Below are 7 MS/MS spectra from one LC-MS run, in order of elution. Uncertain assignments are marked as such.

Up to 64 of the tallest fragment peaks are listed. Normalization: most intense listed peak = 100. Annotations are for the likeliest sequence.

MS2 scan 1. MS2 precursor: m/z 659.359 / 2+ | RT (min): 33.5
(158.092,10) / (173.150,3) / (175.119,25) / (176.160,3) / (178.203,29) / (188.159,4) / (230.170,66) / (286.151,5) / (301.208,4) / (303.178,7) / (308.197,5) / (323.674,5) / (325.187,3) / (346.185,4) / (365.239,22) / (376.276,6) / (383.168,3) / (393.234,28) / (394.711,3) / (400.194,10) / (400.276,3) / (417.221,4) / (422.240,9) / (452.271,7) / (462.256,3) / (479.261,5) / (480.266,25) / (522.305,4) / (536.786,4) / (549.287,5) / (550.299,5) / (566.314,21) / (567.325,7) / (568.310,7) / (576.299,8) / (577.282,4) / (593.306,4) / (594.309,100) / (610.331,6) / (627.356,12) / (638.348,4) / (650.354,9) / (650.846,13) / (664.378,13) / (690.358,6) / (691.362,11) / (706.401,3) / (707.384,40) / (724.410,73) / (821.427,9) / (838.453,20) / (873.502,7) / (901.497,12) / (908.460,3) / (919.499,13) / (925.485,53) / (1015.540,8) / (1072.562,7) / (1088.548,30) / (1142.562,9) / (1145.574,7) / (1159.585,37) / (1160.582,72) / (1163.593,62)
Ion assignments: 175.12 (y1 +R), 303.18 (y3 +GA), 417.22 (y4 +N), 627.36 (y6 +PL), 724.41 (y7 +P), 838.45 (y8 +N), 925.49 (y9 +S), 393.23 (b1 +(+229.16)-Y), 480.27 (b2 +S), 594.31 (b3 +N), 691.36 (b4 +P), 901.50 (b6 +PL), 1015.54 (b7 +N), 1072.56 (b8 +G), 158.09 (y1-NH3), 286.15 (y3-NH3), 400.19 (y4-NH3), 610.33 (y6-NH3), 707.38 (y7-NH3), 821.43 (y8-NH3), 908.46 (y9-NH3), 462.26 (b2-H2O), 576.30 (b3-H2O), 577.28 (b3-NH3), 365.24 (a1), 452.27 (a2), 566.31 (a3), 873.50 (a6), 650.35 (prec-H2O^2), 650.85 (prec-NH3^2), 308.20 (internal PPL), 325.19 (internal PLN), 422.24 (internal NPPL), 479.26 (internal PPLNG), 550.30 (internal PPLNGA), 230.17 (tag ion)
Rank 1: (+229.16)-YSNPPLNGAR
Match confidence: very strong
PTMs: a TMT 6/10/11-plex tag on the N-terminus
Chemical formula: C55[13C]4H93N16[15N]O17
Calculated monoisotopic mass: 1316.7040 Da
Termini: one end was not made by the enzyme

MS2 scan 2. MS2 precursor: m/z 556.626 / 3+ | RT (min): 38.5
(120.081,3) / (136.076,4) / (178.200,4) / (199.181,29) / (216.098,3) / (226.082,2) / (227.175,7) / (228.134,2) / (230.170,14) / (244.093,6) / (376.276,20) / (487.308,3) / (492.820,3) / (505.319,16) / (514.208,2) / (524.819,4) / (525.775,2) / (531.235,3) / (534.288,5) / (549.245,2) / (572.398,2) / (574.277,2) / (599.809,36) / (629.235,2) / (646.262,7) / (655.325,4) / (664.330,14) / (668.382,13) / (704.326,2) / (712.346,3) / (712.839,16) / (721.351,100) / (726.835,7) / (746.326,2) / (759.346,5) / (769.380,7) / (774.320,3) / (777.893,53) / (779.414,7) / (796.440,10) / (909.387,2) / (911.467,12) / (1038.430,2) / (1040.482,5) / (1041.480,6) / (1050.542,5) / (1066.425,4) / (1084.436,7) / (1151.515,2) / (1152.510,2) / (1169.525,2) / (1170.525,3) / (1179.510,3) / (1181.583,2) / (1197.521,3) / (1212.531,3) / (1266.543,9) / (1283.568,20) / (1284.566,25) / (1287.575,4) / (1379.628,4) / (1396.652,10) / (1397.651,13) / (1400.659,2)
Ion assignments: 376.28 (y1 +K(+229.16)), 505.32 (y2 +E), 668.38 (y3 +Y), 796.44 (y4 +Q), 911.47 (y5 +D), 534.29 (y6^2 +R), 599.81 (y7^2 +M), 664.33 (y8^2 +E), 721.35 (y9^2 +N), 777.89 (y10^2 +L), 227.18 (b2 +IL), 487.31 (y2-H2O), 779.41 (y4-NH3), 1050.54 (y6-NH3), 525.78 (y6-NH3^2), 1181.58 (y7-NH3), 655.33 (y8-H2O^2), 712.35 (y9-H2O^2), 712.84 (y9-NH3^2), 769.38 (y10-NH3^2), 199.18 (a2), 216.10 (internal NE-CO), 226.08 (internal NE-H2O), 228.13 (internal LN), 244.09 (internal NE), 531.24 (internal NEMR), 136.08 (imm. Y), 230.17 (tag ion)
Rank 1: ILNEMRDQYEK(+229.16)
Match confidence: very strong
PTMs: a TMT 6/10/11-plex tag on K11
Chemical formula: C69[13C]4H119N18[15N]O23S
Calculated monoisotopic mass: 1666.8551 Da

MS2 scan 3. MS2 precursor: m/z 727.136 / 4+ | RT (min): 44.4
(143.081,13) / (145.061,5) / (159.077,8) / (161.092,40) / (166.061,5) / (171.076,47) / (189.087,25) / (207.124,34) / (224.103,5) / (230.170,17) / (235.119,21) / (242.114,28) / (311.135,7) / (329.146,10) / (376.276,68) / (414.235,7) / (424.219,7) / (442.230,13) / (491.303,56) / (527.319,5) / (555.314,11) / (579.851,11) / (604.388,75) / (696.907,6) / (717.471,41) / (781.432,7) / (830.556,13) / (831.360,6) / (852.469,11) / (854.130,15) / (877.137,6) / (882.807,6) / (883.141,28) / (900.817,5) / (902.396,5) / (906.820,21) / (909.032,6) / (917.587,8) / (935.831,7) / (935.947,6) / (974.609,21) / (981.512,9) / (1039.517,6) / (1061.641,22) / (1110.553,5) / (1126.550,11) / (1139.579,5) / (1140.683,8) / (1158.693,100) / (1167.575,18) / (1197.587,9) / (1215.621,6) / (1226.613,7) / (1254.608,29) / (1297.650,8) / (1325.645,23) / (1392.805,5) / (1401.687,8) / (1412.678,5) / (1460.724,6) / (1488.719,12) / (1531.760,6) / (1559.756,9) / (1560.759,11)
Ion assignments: 376.28 (y1 +K(+229.16)), 491.30 (y2 +D), 604.39 (y3 +I), 717.47 (y4 +I), 830.56 (y5 +L), 917.59 (y6 +S), 974.61 (y7 +G), 1061.64 (y8 +S), 1158.69 (y9 +P), 579.85 (y9^2), 1392.81 (y11 +PH), 696.91 (y11^2), 882.81 (y23^3), 189.09 (b2 +TS), 1140.68 (y9-H2O), 171.08 (b2-H2O), 242.11 (b3-H2O), 329.15 (b4-H2O), 161.09 (a2), 145.06 (internal SG), 159.08 (internal SA), 207.12 (internal PH-CO), 235.12 (internal PH), 442.23 (internal PSGSL), 555.31 (internal PSGSLI), 230.17 (tag ion)
Rank 1: TSASGEEANSRPVVQPHPSGSLIIDK(+229.16)
Match confidence: strong
PTMs: a TMT 6/10/11-plex tag on K26
Chemical formula: C121[13C]4H206N35[15N]O43
Calculated monoisotopic mass: 2904.5144 Da

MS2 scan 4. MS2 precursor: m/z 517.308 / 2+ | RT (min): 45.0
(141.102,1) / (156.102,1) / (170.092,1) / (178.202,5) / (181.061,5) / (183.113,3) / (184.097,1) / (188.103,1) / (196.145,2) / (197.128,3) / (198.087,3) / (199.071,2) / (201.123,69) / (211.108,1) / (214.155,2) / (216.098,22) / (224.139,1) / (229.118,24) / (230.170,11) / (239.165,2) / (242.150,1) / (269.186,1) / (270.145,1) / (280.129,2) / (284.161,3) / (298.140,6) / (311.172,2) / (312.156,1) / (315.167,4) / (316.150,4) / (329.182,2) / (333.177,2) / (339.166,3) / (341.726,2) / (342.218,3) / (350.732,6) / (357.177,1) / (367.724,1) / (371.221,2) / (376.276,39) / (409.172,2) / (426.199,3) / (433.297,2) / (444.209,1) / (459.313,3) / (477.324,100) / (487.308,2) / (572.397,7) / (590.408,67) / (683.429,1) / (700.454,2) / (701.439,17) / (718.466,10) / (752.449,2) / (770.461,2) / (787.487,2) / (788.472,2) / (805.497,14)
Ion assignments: 376.28 (y1 +K(+229.16)), 477.32 (y2 +T), 590.41 (y3 +L), 718.47 (y4 +Q), 805.50 (y5 +S), 229.12 (b2 +DL), 316.15 (b3 +S), 444.21 (b4 +Q), 459.31 (y2-H2O), 572.40 (y3-H2O), 700.45 (y4-H2O), 701.44 (y4-NH3), 350.73 (y4-H2O^2), 787.49 (y5-H2O), 788.47 (y5-NH3), 211.11 (b2-H2O), 298.14 (b3-H2O), 426.20 (b4-H2O), 201.12 (a2), 188.10 (internal SQ-CO), 198.09 (internal SQ-H2O), 214.16 (internal QL-CO), 216.10 (internal SQ), 242.15 (internal QL), 311.17 (internal LSQ-H2O), 329.18 (internal LSQ), 230.17 (tag ion)
Rank 1: DLSQLTK(+229.16)
Match confidence: very strong
PTMs: a TMT 6/10/11-plex tag on K7
Chemical formula: C42[13C]4H81N10[15N]O15
Calculated monoisotopic mass: 1032.6018 Da

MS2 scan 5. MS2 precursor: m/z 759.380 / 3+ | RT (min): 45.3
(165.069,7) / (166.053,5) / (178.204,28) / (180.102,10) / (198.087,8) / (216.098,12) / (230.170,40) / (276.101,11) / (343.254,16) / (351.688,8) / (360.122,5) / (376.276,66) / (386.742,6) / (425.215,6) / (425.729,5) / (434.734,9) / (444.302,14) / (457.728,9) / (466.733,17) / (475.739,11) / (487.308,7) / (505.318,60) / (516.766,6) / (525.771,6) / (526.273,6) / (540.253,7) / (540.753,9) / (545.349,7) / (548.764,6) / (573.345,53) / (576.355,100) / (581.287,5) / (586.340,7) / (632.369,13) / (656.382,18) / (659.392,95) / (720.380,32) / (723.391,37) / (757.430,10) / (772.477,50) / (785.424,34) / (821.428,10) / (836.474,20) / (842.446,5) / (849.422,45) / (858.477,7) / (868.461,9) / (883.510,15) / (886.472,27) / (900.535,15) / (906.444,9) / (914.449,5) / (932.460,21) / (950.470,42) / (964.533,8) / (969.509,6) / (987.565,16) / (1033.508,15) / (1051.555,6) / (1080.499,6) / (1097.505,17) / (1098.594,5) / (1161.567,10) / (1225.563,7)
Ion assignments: 376.28 (y1 +K(+229.16)), 505.32 (y2 +E), 576.36 (y3 +A), 723.39 (y4 +M(+15.99)), 836.47 (y5 +L), 964.53 (y6 +Q), 343.25 (b1 +(+229.16)-L), 444.30 (b2 +T), 573.35 (b3 +E), 1097.51 (b7), 1225.56 (b8 +Q), 487.31 (y2-H2O), 659.39 (y4-CH4SO), 772.48 (y5-CH4SO), 900.54 (y6-CH4SO), 987.57 (y7-CH4SO), 545.35 (a3), 230.17 (tag ion)
Rank 1: (+229.16)-LTEM(+31.99)ETMQSQLM(+15.99)AEK(+229.16)
Match confidence: weak
Other possibilities: (+229.16)-LTEMETM(+31.99)QSQLM(+15.99)AEK(+229.16) (very weak)
The doubt is over which residue is modified.

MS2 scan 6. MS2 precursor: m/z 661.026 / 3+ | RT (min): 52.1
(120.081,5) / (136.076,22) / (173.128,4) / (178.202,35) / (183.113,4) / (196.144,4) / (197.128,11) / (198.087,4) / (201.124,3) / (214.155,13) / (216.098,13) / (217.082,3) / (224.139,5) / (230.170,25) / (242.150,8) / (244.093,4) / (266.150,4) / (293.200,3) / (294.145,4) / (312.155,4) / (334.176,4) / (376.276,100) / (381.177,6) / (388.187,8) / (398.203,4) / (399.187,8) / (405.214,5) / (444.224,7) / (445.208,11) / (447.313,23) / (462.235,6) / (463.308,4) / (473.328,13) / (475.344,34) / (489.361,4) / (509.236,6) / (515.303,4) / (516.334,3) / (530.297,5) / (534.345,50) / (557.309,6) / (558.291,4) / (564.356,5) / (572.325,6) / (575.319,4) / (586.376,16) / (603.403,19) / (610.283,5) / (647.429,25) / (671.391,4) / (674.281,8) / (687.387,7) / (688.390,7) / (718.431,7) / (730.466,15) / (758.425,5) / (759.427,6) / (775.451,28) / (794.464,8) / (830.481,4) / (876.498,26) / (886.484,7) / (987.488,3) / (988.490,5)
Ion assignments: 376.28 (y1 +K(+229.16)), 463.31 (y2 +S), 564.36 (y3 +T), 687.39 (b5), 758.43 (b6 +A), 886.48 (b7 +Q), 230.17 (tag ion), 688.39 (b5 iso1), 759.43 (b6 iso1)
Rank 1: (+229.16)-AGISEAQLTDAETSK(+229.16) at M+2
Match confidence: weak

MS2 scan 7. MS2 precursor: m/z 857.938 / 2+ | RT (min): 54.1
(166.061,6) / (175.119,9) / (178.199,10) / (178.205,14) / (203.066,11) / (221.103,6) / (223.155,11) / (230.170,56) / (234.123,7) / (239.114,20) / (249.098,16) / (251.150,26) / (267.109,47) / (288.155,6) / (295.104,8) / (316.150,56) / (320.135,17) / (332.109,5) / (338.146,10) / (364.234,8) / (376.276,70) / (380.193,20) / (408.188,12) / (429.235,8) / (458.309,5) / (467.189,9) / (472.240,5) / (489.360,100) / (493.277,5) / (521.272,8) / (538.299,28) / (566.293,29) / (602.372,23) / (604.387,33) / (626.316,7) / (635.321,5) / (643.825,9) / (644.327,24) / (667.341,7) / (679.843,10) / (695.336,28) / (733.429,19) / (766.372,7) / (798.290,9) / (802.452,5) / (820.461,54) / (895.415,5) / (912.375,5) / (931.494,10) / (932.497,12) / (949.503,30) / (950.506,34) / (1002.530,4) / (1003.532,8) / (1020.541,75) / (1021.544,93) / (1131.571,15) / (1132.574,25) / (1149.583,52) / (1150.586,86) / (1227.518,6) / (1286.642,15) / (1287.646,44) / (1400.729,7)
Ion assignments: 376.28 (y1 +K(+229.16)), 489.36 (y2 +L), 604.39 (y3 +D), 733.43 (y4 +E), 820.46 (y5 +S), 949.50 (y6 +E), 1020.54 (y7 +A), 1149.58 (y8 +E), 1286.64 (y9 +H), 643.83 (y9^2), 203.07 (b2 +SD), 316.15 (b3 +I), 429.24 (b4 +L), 566.29 (b5 +H), 695.34 (b6 +E), 766.37 (b7 +A), 895.42 (b8 +E), 802.45 (y5-H2O), 931.49 (y6-H2O), 1002.53 (y7-H2O), 1131.57 (y8-H2O), 288.16 (a3), 538.30 (a5), 667.34 (a6), 223.16 (internal LH-CO), 239.11 (internal HE-CO), 249.10 (internal HE-H2O), 251.15 (internal LH), 267.11 (internal HE), 320.14 (internal HEA-H2O), 332.11 (internal SED), 338.15 (internal HEA), 364.23 (internal ILH), 380.19 (internal LHE), 467.19 (internal HEAE), 493.28 (internal ILHE), 230.17 (tag ion), 950.51 (y6 iso1), 1021.54 (y7 iso1)
Rank 1: SDILHEAESEDLK(+229.16)
Match confidence: very strong
PTMs: a TMT 6/10/11-plex tag on K13
Chemical formula: C70[13C]4H120N17[15N]O28
Calculated monoisotopic mass: 1713.8624 Da

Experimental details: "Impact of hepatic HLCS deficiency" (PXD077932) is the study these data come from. The sample under study is from Mus musculus. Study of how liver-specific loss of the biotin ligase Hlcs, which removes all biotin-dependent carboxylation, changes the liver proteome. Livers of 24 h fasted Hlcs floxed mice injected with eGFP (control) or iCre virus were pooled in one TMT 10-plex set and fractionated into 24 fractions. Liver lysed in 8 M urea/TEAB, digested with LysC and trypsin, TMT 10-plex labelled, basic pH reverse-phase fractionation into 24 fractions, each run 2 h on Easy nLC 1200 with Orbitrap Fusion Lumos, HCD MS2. Experimental condition: run type: fraction series; material: liver; genotype: Hlcs floxed; time: 24 h fasted; tmt mix: eGFP-injected control and iCre-injected Hlcs liver knockout; fraction: 17. The digesting enzyme was trypsin. Instrument: Orbitrap Fusion Lumos, HCD.